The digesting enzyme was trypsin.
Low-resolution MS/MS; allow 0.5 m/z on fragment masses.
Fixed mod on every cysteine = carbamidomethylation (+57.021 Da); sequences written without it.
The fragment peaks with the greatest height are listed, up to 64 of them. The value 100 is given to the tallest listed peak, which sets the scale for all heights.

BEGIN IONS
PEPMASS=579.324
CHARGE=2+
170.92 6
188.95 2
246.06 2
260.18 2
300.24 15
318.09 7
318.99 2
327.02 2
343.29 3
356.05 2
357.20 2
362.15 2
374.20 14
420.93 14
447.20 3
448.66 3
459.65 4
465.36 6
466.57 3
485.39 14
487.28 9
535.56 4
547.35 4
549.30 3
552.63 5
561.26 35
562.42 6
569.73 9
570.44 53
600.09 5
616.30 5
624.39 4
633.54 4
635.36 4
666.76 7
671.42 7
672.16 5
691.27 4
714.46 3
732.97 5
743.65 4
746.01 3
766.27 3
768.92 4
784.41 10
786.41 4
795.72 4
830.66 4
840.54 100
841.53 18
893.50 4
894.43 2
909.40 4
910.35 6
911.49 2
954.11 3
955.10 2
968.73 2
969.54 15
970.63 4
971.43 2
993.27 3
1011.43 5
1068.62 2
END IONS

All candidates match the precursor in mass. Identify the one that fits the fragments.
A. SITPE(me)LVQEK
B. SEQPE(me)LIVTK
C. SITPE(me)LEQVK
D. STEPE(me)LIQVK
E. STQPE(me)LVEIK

Candidate D: STEPE(me)LIQVK. Count the b and y ions that match: 3 for A, 3 for B, 6 for C, 16 for D and 9 for E.

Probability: 0.85
Fragment assignments: 188.95 b2 | 246.06 y2 | 318.09 b3 | 357.20 y3-NH3 | 374.20 y3 | 420.93 y7++ | 485.39 y8++ | 487.28 y4 | 570.44 precursor-H2O++ | 671.42 b6 | 766.27 b7-H2O | 784.41 b7 | 840.54 y7 | 841.53 y7 13C | 969.54 y8 | 970.63 y8 13C | 1011.43 b9